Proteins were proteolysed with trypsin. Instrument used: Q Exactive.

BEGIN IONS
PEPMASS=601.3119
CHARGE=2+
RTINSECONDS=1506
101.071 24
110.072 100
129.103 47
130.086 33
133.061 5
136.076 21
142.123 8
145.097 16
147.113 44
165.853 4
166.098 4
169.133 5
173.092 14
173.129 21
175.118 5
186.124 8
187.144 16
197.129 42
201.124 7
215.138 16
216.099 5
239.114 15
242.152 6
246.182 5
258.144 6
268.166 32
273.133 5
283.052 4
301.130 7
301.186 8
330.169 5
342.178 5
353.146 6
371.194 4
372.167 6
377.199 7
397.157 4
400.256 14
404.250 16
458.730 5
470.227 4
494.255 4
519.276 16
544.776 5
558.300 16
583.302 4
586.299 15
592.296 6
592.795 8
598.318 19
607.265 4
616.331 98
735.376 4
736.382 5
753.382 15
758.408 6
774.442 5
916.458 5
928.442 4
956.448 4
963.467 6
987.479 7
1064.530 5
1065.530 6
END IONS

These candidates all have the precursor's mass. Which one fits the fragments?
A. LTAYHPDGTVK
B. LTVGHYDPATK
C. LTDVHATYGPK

Best fit: A
b and y ions that find a matching peak: 16 for A, 5 for B and 7 for C.

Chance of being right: 99%
Assignments:
ion	m/z
H immonium	110.072
y1-H2O	129.103
y1-NH3	130.086
Y immonium	136.076
internal TA-CO	145.097
y1	147.113
internal TA	173.092
internal TV-CO	173.129
a2	187.144
b2-H2O	197.129
internal TV	201.124
b2	215.138
y2	246.182
internal GTV	258.144
b3-H2O	268.166
internal YH-CO	273.133
internal YH	301.130
b6^2	342.178
internal AYH	372.167
y7^2	377.199
y4	404.250
y8^2	458.730
internal PDGTV	470.227
y9^2	494.255
y5	519.276
y10^2	544.776
a5	558.300
b5	586.299
parent-NH3^2	592.795
y6-H2O	598.318
y6	616.331
y7-H2O	735.376
y7	753.382
y8	916.458
b9	956.448
y9	987.479